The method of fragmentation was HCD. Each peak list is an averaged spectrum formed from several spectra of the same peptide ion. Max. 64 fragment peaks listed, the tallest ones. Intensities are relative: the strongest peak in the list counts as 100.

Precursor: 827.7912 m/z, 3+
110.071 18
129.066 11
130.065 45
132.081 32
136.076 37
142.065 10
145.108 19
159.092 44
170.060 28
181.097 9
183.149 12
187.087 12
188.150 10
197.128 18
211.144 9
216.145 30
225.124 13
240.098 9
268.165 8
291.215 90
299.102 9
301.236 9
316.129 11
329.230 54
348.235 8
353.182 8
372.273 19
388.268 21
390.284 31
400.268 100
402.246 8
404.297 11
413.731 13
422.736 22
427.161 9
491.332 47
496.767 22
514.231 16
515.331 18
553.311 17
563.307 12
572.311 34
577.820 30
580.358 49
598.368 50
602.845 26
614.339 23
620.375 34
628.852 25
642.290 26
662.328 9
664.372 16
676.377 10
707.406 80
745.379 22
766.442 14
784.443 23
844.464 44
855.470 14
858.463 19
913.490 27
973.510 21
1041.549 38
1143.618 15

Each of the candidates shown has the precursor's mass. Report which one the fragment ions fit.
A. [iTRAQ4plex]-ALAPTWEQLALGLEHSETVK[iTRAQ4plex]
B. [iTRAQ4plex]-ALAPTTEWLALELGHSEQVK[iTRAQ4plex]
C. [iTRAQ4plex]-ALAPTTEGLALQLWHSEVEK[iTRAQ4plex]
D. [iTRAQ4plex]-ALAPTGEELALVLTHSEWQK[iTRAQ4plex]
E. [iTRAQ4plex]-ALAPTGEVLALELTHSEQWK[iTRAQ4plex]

A, that is, [iTRAQ4plex]-ALAPTWEQLALGLEHSETVK[iTRAQ4plex].

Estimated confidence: 99%
Assigned peaks:
- 291.22: y1
- 390.28: y2
- 491.33: y3
- 620.38: y4
- 707.41: y5
- 844.46: y6
- 422.74: y6++
- 973.51: y7
- 1143.62: y9
- 572.31: y9++
- 628.85: y10++
- 664.37: y11++
- 216.15: b1
- 329.23: b2
- 400.27: b3
- 598.37: b5
- 784.44: b6
- 913.49: b7
- 1041.55: b8
- 413.73: y6-H2O++
- 563.31: y9-H2O++
- 580.36: b5-H2O
- 766.44: b6-H2O
- 188.15: a1
- 301.24: a2
- 372.27: a3
- 316.13: internal WE
- 514.23: internal PTWE
- 642.29: internal PTWEQ
- 110.07: immonium H
- 159.09: immonium W
- 145.11: intact tag